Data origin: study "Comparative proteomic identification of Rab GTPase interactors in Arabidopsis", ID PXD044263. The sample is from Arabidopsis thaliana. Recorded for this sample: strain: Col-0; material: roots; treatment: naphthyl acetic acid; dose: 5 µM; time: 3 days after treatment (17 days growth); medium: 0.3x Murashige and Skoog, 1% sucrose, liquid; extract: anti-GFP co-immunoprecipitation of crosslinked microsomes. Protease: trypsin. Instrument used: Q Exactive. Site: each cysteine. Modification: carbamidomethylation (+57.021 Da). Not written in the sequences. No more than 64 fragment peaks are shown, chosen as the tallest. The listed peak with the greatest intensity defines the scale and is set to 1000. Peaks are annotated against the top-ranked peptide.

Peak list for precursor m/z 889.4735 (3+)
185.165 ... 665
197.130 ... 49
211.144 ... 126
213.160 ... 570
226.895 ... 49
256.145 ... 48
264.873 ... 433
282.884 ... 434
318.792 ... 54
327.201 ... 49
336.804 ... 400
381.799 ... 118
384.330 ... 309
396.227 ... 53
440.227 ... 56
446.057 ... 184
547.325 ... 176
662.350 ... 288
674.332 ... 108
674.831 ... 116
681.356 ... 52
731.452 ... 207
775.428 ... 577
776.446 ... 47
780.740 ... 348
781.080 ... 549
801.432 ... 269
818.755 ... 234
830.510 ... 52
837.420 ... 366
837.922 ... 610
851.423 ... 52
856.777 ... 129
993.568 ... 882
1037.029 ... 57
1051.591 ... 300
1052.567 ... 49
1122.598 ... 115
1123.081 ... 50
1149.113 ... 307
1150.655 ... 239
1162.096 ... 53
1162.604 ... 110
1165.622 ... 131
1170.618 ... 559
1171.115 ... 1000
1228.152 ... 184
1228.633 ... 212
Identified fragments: y7 (731.45) | y8 +V (830.51) | y9 +Y (993.57) | y18 2+ (1037.03) | y21 2+ +PGL (1170.62) | y21 3+ (780.74) | y22 3+ +N (818.76) | b2 +VL (213.16) | b3 +N (327.20) | y21-NH3 2+ (1162.10) | a2 (185.17) | PGLQ internal (396.23) | y21 3+ M+1 (781.08) | y21-NH3 2+ M+1 (1162.60) | y21 2+ M+1 (1171.12)
Match: VLNPGLQFVPWVIGDYVAGTLTLR plus a calcium ion in place of two protons (+37.947 Da), site not determined
Match confidence: 0.40
Next best: anything else [0.60]